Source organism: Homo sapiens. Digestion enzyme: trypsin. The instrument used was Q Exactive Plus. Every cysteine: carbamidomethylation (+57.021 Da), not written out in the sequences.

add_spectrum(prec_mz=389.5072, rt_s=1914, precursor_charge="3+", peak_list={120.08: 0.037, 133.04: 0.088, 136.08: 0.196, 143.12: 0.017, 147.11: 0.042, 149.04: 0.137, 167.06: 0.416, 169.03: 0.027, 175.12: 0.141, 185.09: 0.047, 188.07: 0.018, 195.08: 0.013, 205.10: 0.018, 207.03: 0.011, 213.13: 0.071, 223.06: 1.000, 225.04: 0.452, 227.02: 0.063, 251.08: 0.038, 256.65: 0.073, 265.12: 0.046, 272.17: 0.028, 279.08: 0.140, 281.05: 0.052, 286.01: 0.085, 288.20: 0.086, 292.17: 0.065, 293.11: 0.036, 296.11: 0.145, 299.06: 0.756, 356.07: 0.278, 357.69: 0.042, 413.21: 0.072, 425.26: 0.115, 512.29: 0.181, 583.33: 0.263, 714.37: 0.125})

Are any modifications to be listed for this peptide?
None.

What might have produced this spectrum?
#1 CYEMASHLR: 99%

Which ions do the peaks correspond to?
583.33  y5
136.08  imm(Y)
512.29  y4
296.11  a2
175.12  y1
714.37  y6
425.26  y3
133.04  a1
288.20  y2
256.65  y4++
413.21  y7-H2O++
213.13  y3++
292.17  y5++
357.69  y6++

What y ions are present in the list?
y1, y2, y3, y4, y5 and y6.